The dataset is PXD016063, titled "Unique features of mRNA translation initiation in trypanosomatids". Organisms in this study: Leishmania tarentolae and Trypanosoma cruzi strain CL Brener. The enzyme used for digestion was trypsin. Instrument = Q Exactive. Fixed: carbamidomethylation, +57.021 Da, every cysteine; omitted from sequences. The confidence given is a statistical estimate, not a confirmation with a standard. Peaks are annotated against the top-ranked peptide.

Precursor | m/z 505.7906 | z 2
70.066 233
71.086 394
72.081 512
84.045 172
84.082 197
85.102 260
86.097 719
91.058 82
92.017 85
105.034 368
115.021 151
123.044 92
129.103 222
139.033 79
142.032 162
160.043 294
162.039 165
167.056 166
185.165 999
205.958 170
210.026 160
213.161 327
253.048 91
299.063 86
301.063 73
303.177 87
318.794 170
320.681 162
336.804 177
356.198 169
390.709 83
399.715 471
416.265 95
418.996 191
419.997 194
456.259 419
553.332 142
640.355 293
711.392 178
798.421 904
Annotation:
303.18,y(3) +GAR
416.27,y(4) +I
640.36,y(6) +SH
320.68,y(6)^2+
711.39,y(7) +A
356.20,y(7)^2+
798.42,y(8) +S
399.72,y(8)^2+
456.26,y(9)^2+ +L
213.16,b(2) +VL
390.71,y(8)-H2O^2+
185.17,a(2)
72.08,imm(V)
86.10,imm(L/I)
Leading candidate: VLSASHIGAR
How sure: 99%
Calculated monoisotopic mass: 1009.5669 Da; Explained intensity: 54%; Bond coverage: 6 of 9; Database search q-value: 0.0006; Precursor neutral mass: 1009.567 Da; Order not shown by the fragments: S5-H6, G8-R10